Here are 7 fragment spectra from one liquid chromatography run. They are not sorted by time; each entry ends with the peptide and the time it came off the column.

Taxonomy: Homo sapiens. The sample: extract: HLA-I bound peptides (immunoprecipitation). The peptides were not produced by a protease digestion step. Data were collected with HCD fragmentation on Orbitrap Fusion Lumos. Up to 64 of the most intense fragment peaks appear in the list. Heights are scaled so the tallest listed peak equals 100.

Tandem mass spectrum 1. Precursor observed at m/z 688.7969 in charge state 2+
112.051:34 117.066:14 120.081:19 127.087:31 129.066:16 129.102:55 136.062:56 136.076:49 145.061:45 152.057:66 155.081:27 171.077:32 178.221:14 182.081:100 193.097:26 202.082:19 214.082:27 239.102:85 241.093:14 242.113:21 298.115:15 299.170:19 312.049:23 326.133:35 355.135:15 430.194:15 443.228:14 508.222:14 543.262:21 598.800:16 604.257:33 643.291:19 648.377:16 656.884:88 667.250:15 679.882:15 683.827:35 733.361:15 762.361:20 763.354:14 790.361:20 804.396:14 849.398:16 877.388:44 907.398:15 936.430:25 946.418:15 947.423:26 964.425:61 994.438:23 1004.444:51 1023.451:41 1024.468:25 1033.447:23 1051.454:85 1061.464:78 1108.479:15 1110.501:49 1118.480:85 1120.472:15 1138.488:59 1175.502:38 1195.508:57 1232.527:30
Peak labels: 182.08 = y1 +Y, 239.10 = y2 +G, 326.13 = y3 +S, 947.42 = y9, 1004.44 = y10 +G, 1061.46 = y11 +G, 1118.48 = y12 +G, 1175.50 = y13 +G, 1232.53 = y14 +G, 145.06 = b2 +SG, 202.08 = b3 +G, 643.29 = b9, 790.36 = b10 +F, 877.39 = b11 +S, 964.43 = b12 +S, 1051.45 = b13 +S, 1138.49 = b14 +S, 1195.51 = b15 +G, 241.09 = b4-18, 298.12 = b5-18, 355.14 = b6-18, 430.19 = b11-18^2+, 946.42 = b12-18, 1033.45 = b13-18, 1120.47 = b14-18, 117.07 = a2, 762.36 = a10, 849.40 = a11, 936.43 = a12, 120.08 = F immonium, 136.08 = Y immonium
Possible identities:
1. SGGGGGGGRFSSSSGY: 0.99
Retention time: 34.6 min

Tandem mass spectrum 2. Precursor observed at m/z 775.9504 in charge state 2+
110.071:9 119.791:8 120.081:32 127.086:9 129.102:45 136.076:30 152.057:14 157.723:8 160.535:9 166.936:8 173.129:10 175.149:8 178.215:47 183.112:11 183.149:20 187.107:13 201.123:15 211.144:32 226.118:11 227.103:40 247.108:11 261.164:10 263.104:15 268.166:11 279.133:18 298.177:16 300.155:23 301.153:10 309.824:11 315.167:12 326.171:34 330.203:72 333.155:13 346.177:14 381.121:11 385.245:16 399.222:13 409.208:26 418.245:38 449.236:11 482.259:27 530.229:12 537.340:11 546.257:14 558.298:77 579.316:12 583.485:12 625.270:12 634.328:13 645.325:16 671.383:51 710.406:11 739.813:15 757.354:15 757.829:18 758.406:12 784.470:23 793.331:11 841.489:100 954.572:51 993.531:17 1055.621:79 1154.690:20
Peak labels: 558.30 = y6, 671.38 = y7 +L, 784.47 = y8 +L, 841.49 = y9 +G, 954.57 = y10 +L, 1055.62 = y11 +T, 1154.69 = y12 +V, 268.17 = b3 +GLP, 710.41 = b7, 579.32 = b6-18, 226.12 = internal PGA, 326.17 = internal PEV, 385.25 = internal TLGL
Possible identities:
1. GLPEVTLGLLPGARGT: 0.99
Retention time: 82.7 min

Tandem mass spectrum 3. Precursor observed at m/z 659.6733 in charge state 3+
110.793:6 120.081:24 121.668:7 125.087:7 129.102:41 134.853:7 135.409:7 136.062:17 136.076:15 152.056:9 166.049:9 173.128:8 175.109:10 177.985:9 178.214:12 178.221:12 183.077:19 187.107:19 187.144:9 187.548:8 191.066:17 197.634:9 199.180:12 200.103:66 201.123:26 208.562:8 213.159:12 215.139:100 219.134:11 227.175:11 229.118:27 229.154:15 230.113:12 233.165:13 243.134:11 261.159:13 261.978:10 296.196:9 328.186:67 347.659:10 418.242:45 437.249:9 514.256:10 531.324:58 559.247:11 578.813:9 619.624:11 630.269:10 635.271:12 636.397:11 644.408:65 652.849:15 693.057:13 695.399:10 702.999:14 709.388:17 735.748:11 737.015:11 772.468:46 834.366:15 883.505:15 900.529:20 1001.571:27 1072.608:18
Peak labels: 175.11 = y2 +GV, 418.24 = y4 +SR, 531.32 = y5 +L, 644.41 = y6 +L, 772.47 = y7 +Q, 900.53 = y8 +Q, 1001.57 = y9 +T, 1072.61 = y10 +A, 200.10 = b2 +AQ, 834.37 = b8, 883.51 = y8-17, 183.08 = b2-17, 120.08 = F immonium
Possible identities:
1. AQFGSDLDAATQQLLSRGV: 0.99
Retention time: 84.0 min

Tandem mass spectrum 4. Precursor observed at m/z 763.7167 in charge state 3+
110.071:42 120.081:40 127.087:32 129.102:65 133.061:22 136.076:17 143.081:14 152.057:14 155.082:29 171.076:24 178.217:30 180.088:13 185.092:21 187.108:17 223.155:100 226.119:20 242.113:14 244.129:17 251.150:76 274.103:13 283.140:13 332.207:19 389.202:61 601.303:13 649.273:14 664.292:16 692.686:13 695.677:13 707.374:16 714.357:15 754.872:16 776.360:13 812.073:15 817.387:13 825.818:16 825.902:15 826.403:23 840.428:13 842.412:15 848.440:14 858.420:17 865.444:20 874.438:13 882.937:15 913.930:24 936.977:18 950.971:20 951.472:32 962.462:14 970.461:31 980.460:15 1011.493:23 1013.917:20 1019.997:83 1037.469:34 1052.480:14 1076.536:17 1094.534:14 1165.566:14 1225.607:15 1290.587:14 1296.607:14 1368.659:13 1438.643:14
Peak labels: 389.20 = y4, 817.39 = y8, 980.46 = y9 +Y, 1037.47 = y10 +G, 1165.57 = y11 +K, 1296.61 = y12 +M, 913.93 = y17^2+, 970.46 = y18^2+ +L, 1020.00 = y19^2+ +V, 1076.54 = y20^2+ +I, 251.15 = b2 +HI, 707.37 = b6, 865.44 = b8 +GT, 950.97 = b17^2+, 187.11 = y2-18, 283.14 = y6-18^2+, 754.87 = y14-17^2+, 1011.49 = y19-17^2+, 332.21 = b3-18, 223.16 = a2, 185.09 = internal PS, 274.10 = internal DGT, 110.07 = H immonium, 120.08 = F immonium, 136.08 = Y immonium, 951.47 = b17^2+ isotope
Possible identities:
1. HIVLEDGTKMKGYSFGHPSSV: 0.99
Retention time: 55.6 min

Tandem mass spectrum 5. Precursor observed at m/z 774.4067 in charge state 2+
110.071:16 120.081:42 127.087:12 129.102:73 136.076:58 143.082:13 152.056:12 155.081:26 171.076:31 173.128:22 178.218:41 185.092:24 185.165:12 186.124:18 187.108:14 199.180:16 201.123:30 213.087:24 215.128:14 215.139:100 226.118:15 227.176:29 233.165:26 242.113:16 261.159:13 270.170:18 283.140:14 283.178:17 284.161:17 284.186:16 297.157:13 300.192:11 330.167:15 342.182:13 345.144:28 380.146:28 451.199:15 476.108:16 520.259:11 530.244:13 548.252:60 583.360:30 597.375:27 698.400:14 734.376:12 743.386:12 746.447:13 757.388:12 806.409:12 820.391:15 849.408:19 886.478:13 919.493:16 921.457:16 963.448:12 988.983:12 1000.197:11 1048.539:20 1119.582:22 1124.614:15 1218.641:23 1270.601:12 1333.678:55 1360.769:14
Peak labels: 215.14 = y2 +PV, 330.17 = y3 +D, 201.12 = b2 +SL, 300.19 = b3 +V, 806.41 = b8, 919.49 = b9 +L, 1048.54 = b10 +E, 1119.58 = b11 +A, 1218.64 = b12 +V, 1333.68 = b13 +D, 173.13 = a2, 283.14 = internal ANP, 110.07 = H immonium
Possible identities:
1. SLVANPSHLEAVDPV: 0.99
Retention time: 63.9 min

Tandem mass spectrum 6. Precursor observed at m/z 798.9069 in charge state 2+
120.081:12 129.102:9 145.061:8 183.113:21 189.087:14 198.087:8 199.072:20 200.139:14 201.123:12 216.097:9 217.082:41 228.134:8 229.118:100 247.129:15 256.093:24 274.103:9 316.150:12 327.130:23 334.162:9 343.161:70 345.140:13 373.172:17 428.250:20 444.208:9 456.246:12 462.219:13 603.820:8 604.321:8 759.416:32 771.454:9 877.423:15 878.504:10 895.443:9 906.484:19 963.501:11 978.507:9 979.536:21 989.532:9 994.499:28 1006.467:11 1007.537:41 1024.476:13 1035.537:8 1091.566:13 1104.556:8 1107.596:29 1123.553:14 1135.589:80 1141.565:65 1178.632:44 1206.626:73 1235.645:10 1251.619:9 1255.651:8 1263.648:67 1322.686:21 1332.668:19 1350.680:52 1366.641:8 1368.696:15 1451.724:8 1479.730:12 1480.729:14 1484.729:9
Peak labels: 247.13 = y2 +EV, 334.16 = y3 +S, 462.22 = y5 +AG, 994.50 = y9, 1141.57 = y10 +F, 1368.70 = y12 +NI, 229.12 = b2 +ID, 343.16 = b3 +N, 456.25 = b4 +I, 759.42 = b6 +FR, 906.48 = b7 +F, 1007.54 = b8 +T, 1135.59 = b9 +Q, 1206.63 = b10 +A, 603.82 = b10^2+, 1263.65 = b11 +G, 1350.68 = b12 +S, 1479.73 = b13 +E, 316.15 = y3-18, 373.17 = y4-18, 444.21 = y5-18, 1123.55 = y10-18, 1332.67 = b12-18, 201.12 = a2, 428.25 = a4, 979.54 = a8, 1107.60 = a9, 1178.63 = a10, 1322.69 = a12, 1451.72 = a13, 145.06 = internal GS, 189.09 = internal SE-28, 198.09 = internal AGS-18, 199.07 = internal SE-18, 200.14 = internal NI-28, 216.10 = internal AGS, 217.08 = internal SE, 228.13 = internal NI, 256.09 = internal GSE-18, 274.10 = internal GSE, 345.14 = internal AGSE, 120.08 = F immonium, 604.32 = b10^2+ isotope, 1480.73 = b13 isotope
Possible identities:
1. IDNIFRFTQAGSEV: 0.99
Retention time: 75.9 min

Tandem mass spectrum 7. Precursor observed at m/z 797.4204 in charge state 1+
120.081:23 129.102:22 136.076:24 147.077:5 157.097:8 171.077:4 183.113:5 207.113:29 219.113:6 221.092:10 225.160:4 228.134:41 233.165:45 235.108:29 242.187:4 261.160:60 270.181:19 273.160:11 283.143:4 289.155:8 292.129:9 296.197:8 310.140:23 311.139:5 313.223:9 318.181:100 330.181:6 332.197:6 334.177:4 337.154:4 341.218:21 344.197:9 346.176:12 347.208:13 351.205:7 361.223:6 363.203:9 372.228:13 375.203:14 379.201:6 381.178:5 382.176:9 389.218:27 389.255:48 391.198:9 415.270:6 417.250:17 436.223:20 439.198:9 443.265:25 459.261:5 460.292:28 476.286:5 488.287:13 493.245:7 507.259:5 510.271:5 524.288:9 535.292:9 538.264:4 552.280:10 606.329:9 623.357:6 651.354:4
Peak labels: 147.08 = y2 +GA, 310.14 = y3 +Y, 381.18 = y4 +A, 261.16 = b2 +FL, 318.18 = b3 +G, 417.25 = b4 +V, 488.29 = b5 +A, 651.35 = b6 +Y, 292.13 = y3-18, 233.17 = a2, 389.26 = a4, 460.29 = a5, 623.36 = a6, 228.13 = internal GVA, 270.18 = internal LGV, 334.18 = internal VAY, 341.22 = internal LGVA, 391.20 = internal GVAY, 120.08 = F immonium, 136.08 = Y immonium
Possible identities:
1. FLGVAYGA: 0.99
Retention time: 69.4 min